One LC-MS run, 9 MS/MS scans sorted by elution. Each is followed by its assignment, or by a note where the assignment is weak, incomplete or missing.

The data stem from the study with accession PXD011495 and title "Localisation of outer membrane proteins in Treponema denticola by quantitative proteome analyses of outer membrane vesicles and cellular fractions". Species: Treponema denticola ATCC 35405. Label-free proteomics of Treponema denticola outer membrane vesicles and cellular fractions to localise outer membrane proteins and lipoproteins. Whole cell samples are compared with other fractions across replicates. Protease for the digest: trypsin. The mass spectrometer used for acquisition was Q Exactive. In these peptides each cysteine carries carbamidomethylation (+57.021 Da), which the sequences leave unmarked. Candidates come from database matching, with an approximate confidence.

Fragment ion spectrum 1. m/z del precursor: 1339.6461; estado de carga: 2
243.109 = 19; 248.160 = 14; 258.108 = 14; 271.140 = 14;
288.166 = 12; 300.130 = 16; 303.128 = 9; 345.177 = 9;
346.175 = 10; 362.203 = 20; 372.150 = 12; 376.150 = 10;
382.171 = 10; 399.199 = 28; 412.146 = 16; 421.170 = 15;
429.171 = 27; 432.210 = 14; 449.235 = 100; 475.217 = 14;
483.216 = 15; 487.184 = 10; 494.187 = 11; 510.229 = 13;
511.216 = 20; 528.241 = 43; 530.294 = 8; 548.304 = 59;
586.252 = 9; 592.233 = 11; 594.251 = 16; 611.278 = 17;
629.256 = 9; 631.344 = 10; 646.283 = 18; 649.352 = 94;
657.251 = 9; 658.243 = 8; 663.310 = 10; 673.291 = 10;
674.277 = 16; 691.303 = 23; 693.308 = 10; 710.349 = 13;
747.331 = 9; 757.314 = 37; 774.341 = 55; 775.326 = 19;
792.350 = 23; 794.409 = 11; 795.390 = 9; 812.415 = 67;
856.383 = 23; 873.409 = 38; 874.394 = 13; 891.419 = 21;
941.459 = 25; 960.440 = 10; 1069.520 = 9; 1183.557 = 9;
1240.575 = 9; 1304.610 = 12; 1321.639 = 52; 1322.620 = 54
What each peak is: none
Candidate peptides: no peptide assigned

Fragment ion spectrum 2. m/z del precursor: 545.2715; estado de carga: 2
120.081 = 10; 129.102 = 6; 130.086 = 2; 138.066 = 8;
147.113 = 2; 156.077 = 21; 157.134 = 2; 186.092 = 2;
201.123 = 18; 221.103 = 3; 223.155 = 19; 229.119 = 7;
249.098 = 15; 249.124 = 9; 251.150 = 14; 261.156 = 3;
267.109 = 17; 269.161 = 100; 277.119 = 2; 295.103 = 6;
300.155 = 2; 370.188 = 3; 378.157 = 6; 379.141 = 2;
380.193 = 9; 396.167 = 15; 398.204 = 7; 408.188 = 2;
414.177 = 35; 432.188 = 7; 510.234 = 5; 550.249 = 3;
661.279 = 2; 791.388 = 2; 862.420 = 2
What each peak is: none
Candidate peptides: not identified

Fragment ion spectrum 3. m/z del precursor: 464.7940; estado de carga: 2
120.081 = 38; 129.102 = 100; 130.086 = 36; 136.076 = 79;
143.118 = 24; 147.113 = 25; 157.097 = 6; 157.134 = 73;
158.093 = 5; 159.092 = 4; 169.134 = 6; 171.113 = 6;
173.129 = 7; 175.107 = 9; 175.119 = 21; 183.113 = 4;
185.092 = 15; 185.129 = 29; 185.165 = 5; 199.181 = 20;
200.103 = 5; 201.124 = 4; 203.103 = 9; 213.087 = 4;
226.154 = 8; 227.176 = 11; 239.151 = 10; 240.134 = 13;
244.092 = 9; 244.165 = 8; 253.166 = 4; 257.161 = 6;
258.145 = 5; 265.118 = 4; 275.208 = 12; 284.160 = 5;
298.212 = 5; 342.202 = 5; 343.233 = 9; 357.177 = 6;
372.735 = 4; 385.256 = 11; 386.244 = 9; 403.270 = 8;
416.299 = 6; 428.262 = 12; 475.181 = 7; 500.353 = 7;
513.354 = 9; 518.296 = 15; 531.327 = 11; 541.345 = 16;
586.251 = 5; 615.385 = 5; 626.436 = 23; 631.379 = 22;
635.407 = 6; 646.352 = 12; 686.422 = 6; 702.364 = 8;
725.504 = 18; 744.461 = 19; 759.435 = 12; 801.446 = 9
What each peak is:
- y1, 147.113
- y2, 275.208
- y3, 403.270
- y4, 518.296
- y5, 631.379
- y6, 744.461
- y6(2+), 372.735
- b2, 185.129
- b3, 298.212
- y1-H2O, 129.102
- y1-NH3, 130.086
- y3-H2O, 385.256
- y3-NH3, 386.244
- a2, 157.134
- int. LLD, 342.202
- int. LDQ, 357.177
Candidate peptides:
1. ALLLDQKK, probability 95%
Further peaks fit a co-eluting peptide: KDADIVLR, 2+, precursor 465.27. Ions: y1 175.119, y4 500.353, y5 615.385, y6 686.422, y7 801.446

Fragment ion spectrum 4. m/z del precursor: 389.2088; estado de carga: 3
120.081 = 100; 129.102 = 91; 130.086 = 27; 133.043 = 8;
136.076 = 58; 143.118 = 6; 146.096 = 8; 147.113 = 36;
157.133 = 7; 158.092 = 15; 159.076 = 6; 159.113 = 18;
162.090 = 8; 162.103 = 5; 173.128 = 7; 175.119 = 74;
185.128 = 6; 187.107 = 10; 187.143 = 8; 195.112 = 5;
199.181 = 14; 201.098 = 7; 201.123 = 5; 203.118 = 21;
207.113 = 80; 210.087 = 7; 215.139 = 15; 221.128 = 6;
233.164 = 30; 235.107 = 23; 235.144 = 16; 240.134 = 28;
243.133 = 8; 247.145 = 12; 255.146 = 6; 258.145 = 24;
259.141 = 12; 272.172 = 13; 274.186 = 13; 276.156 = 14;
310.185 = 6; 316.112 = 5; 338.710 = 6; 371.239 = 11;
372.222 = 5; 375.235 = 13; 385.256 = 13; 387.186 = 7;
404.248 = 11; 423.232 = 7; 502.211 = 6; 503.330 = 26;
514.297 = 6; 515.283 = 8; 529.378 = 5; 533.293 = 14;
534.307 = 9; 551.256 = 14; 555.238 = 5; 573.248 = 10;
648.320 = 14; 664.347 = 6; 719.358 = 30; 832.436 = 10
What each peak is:
- y1, 147.113
- y2, 276.156
- y3, 404.248
- y4, 533.293
- y5, 648.320
- y6, 719.358
- y7, 832.436
- b2, 187.107
- y1-H2O, 129.102
- y1-NH3, 130.086
- y2-H2O, 258.145
- y4-H2O, 515.283
- a2, 159.113
- int. ADE, 316.112
- int. EKE, 387.186
- int. DEKE, 502.211
- immonium F, 120.081
Candidate peptides:
1. VSFIADEKEK, probability 99%

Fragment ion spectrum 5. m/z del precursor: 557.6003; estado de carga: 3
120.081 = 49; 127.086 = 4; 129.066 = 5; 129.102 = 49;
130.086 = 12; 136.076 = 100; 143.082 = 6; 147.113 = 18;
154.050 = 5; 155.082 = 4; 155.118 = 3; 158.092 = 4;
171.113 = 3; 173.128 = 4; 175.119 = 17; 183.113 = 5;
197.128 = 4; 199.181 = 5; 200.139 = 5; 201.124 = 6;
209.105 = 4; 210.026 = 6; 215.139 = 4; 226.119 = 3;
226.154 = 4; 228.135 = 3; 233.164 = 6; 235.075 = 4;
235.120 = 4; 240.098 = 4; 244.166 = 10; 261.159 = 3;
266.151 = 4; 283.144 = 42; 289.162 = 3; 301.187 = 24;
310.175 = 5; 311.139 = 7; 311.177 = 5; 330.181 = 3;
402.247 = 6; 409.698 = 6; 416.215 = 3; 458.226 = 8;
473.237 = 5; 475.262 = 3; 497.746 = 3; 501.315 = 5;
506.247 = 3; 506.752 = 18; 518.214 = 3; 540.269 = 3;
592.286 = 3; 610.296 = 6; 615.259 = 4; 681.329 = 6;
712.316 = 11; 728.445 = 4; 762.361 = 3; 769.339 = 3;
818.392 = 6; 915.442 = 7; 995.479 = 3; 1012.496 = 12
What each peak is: none
Candidate peptides: no peptide assigned

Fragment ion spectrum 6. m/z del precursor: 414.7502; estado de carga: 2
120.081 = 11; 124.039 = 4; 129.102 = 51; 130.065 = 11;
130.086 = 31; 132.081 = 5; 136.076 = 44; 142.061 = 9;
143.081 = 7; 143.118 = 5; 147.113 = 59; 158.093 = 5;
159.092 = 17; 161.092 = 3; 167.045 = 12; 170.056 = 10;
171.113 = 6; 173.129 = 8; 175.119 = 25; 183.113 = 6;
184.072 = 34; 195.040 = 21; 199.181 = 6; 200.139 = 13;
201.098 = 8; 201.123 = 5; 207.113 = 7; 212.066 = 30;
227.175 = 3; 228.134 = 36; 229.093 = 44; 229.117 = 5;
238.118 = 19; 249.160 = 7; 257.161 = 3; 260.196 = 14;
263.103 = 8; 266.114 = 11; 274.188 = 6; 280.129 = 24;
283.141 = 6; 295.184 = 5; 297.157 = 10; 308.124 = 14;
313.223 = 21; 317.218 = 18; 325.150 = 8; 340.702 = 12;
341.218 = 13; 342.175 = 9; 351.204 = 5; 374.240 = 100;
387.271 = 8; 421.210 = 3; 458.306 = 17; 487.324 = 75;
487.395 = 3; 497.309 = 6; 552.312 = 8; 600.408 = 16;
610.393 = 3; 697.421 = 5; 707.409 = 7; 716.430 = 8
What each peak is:
- y1, 147.113
- y2, 260.196
- y3, 317.218
- y4, 374.240
- y5, 487.324
- y6, 600.408
- b2, 229.093
- b3, 342.175
- y1-H2O, 129.102
- y1-NH3, 130.086
- y7-NH3, 697.421
- b2-NH3, 212.066
- b3-NH3, 325.150
- a2, 201.098
- int. LG-CO, 143.118
- int. LG, 171.113
- int. IL-CO, 199.181
- int. NI-CO, 200.139
- int. IL, 227.175
- int. NI, 228.134
- int. NIL, 341.218
Candidate peptides:
1. NNILGGLK, probability 98%

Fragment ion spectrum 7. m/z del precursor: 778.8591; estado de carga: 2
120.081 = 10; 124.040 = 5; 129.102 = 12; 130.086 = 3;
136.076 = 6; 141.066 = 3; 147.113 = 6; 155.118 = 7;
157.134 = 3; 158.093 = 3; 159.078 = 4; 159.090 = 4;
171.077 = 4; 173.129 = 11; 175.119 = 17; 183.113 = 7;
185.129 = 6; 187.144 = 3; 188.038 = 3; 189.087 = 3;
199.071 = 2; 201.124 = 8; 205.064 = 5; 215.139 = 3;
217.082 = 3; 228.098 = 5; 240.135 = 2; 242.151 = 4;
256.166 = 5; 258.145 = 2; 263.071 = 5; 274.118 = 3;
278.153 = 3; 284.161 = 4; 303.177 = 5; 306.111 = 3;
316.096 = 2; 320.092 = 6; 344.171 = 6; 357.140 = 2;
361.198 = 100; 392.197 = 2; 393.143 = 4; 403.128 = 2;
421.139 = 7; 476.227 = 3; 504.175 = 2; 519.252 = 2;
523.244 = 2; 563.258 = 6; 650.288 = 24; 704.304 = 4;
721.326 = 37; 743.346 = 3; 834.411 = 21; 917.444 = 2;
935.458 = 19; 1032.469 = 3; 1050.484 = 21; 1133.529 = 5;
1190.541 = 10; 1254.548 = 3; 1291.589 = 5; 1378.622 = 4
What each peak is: none
Candidate peptides: not identified

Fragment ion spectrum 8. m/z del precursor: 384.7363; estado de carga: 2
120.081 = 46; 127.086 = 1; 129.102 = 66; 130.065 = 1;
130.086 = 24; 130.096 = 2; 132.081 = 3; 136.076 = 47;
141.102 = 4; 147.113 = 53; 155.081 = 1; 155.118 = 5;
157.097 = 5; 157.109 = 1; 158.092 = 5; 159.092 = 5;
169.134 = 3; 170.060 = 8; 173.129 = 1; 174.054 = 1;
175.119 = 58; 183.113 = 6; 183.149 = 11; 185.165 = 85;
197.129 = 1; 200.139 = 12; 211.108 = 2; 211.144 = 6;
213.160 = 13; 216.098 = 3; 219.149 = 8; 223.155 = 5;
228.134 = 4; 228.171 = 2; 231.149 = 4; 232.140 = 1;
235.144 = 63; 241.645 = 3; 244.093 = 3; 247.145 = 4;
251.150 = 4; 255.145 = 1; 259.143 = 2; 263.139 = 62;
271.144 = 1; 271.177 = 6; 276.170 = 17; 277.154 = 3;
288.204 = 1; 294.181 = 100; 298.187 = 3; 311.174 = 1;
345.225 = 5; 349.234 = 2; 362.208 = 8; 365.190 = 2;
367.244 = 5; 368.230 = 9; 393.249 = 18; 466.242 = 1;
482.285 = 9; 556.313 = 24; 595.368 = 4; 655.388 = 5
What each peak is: none
Candidate peptides: unassigned

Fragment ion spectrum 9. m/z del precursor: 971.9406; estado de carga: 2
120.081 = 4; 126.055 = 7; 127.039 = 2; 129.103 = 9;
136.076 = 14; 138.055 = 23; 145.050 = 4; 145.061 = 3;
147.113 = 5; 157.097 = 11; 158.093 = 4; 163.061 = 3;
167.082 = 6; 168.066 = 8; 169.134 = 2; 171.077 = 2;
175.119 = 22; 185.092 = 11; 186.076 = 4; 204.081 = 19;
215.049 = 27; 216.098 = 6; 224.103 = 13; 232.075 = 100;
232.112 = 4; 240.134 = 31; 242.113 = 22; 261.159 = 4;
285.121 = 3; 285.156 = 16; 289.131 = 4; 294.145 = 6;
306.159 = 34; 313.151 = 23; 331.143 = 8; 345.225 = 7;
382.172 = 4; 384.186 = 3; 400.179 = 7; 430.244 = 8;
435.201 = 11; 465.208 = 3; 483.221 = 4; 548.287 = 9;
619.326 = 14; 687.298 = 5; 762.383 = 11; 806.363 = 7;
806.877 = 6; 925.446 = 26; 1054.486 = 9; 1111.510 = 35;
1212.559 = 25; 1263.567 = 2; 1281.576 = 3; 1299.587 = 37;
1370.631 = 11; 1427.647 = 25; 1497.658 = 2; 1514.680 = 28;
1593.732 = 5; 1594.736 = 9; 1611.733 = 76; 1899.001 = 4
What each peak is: none
Candidate peptides: not identified